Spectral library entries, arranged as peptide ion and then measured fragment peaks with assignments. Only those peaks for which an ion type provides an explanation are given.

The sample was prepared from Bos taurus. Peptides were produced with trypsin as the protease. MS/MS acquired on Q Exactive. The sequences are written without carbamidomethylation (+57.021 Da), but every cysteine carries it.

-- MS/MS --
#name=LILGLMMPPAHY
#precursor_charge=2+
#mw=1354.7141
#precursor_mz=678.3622
"Ion m/z","int","ion"
"104.053","3","Imm-M"
"110.071","6","Imm-H"
"199.180","41","a2"
"227.175","24","b2"
"245.131","3","internal LM"
"266.149","3","internal PPA"
"284.196","17","internal ILG"
"302.153","9","internal GLM"
"319.139","15","y2"
"369.286","3","a4"
"397.280","8","b4"
"403.207","13","internal PPAH"
"487.228","11","y4"
"584.281","100","y5"
"715.322","11","y6"
"846.358","6","y7"
"1016.466","6","y9"
Assignment confidence: 99%